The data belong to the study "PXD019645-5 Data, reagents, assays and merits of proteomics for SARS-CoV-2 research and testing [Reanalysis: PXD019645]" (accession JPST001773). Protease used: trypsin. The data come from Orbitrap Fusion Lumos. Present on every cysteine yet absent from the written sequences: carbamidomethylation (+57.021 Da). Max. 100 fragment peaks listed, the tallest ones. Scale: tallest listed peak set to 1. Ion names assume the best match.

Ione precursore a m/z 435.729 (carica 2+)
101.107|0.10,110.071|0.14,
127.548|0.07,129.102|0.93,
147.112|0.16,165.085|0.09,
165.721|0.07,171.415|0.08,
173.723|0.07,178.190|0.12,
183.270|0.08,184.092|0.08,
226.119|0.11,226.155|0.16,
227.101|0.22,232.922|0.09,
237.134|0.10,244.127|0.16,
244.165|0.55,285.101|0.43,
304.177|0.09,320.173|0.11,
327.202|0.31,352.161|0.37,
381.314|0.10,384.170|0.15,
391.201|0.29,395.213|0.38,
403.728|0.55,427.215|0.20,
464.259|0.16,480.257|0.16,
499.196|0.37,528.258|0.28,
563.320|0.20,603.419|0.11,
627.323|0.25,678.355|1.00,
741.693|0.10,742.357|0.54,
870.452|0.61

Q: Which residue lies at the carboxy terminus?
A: It is lysine (K).

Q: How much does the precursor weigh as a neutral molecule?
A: 869.443 Da, which is the difference m/z − 1.00728 multiplied by 2.

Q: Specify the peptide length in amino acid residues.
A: Number of residues: 7.

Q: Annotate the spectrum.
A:
* 147.11 = y1
* 244.17 = y2
* 391.20 = y3
* 528.26 = y4
* 627.32 = y5
* 742.36 = y6
* 244.13 = b2
* 480.26 = b4
* 129.10 = y1-H2O
* 226.16 = y2-H2O
* 327.20 = y3-CH4SO
* 464.26 = y4-CH4SO
* 678.36 = y6-CH4SO
* 226.12 = b2-H2O
* 227.10 = b2-NH3
* 101.11 = a1
* 403.73 = p-CH4SO^2
* 427.22 = p-NH3^2
* 870.45 = p
* 352.16 = int DVH
* 384.17 = int VHM[Oxidation]
* 499.20 = int DVHM[Oxidation]
* 110.07 = immonium H

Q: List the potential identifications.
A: KDVHM[Oxidation]PK
Est. probability: 0.99

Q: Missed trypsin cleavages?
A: The number of missed sites is 1: after K1.

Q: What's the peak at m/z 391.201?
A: Ion: y3. m/z: 391.201. Corresponds to the last 3 residues (MPK), charge 1+.

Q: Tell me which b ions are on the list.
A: b2 and b4.